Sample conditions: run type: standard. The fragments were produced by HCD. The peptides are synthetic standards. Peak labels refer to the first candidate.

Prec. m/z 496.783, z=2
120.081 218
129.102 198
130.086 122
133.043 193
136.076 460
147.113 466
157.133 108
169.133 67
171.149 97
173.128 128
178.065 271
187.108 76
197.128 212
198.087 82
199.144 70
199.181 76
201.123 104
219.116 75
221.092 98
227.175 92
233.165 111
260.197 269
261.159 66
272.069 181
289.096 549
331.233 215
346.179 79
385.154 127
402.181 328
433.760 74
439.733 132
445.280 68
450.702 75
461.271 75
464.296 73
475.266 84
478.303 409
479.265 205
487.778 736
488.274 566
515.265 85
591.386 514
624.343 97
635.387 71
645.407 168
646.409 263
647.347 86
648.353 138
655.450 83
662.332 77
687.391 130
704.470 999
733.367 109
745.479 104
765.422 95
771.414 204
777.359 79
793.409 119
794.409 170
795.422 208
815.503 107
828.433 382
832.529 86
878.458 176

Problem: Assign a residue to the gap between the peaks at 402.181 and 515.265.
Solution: Difference 113.084, in line with leucine or isoleucine (L/I) (residue mass 113.084).

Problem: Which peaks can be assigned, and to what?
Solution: y1 +K (147.113); y2 +L (260.197); y3 +A (331.233); y4 +F (478.303); y5 +L (591.386); y6 +L (704.470); y7 +Q (832.529); b2 +C(+57.02)Q (289.096); b3 +L (402.181); b4 +L (515.265); b5 +F (662.332); b6 +A (733.367); y1-H2O (129.102); y1-NH3 (130.086); y4-NH3 (461.271); y7-NH3 (815.503); b2-NH3 (272.069); b3-NH3 (385.154); a1 (133.043); precursor-H2O^2 (487.778); precursor-NH3^2 (488.274); int. LL-CO (199.181); int. LL (227.175); int. LF-CO (233.165); int. LF (261.159); int. LLFA (445.280); imm(F) (120.081)

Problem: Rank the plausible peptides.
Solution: C(+57.02)QLLFALK
ID confidence: near certain
Could also be: n/a

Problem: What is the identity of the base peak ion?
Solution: m/z 704.470 corresponds to y6, i.e. the last 6 residues (LLFALK), charge 1+.